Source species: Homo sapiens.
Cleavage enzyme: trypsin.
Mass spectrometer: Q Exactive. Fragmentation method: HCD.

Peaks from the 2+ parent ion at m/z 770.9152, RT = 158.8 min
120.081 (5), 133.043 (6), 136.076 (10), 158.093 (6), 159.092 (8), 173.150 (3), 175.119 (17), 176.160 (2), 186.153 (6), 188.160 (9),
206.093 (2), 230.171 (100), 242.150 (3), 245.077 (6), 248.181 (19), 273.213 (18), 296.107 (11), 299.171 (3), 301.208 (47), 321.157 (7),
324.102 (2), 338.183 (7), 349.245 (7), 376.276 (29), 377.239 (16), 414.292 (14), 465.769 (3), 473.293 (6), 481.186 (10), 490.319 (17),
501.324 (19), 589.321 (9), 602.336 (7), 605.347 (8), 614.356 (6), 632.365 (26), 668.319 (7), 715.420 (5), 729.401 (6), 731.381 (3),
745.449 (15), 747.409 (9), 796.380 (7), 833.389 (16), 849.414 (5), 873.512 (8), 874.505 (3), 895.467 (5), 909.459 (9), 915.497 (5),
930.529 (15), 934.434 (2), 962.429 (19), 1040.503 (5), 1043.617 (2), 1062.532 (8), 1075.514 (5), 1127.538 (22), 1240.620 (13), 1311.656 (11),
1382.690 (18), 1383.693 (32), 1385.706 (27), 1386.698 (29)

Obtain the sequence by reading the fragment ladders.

The precursor sits at m/z 770.9152 with charge 2+, so the neutral mass is 1539.816 Da.

y-ion series, C-terminus onward, starting at 19.018 (water plus a proton):
y1 175.119: +156.101 = R
y2 338.183: +163.064 = Y
y ion 668.319: +330.136 = a gap, left open
y ion 796.380: +128.061 = Q
y ion 909.459: +113.079 = L/I
y ion 1040.503: +131.044 = M
y ion 1127.538: +87.035 = S
y ion 1240.620: +113.082 = L/I
MH+ minus the last y ion: 300.20 = A with the terminal +229.16

Reading from the N-terminal end, the b series starts at a proton (1.007):
b1 301.208: +300.201 = A with the terminal +229.16
b2 414.292: +113.084 = L/I
b3 501.324: +87.032 = S
b4 632.365: +131.041 = M
b5 745.449: +113.084 = L/I
b6 873.512: +128.063 = Q
b7 930.529: +57.017 = G
b8 1043.617: +113.088 = L/I
Interval from the last b ion to the full peptide (MH+ less H2O): 479.20 = a gap, left open

b 1043.617 plus y 338.183 differs from the neutral mass plus two protons by 160.03 = C(+57.02)

The peptide in the match is [+229.1629]-AISMLQGLC[+57.0215]YR, at 1539.810 Da by calculation. Caveat: nothing in these steps tells L from I.

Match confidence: 99%
Peak labels: 175.119 [y1]; 338.183 [y2]; 668.319 [y5]; 796.380 [y6]; 909.459 [y7]; 1040.503 [y8]; 1127.538 [y9]; 1240.620 [y10]; 301.208 [b1]; 414.292 [b2]; 501.324 [b3]; 632.365 [b4]; 745.449 [b5]; 873.512 [b6]; 930.529 [b7]; 1043.617 [b8]; 158.093 [y1-NH3]; 321.157 [y2-NH3]; 481.186 [y3-NH3]; 614.356 [b4-H2O]; 273.213 [a1]; 299.171 [int. LQG]; 133.043 [imm C(cam)]; 136.076 [imm Y]; 230.171 [whole tag]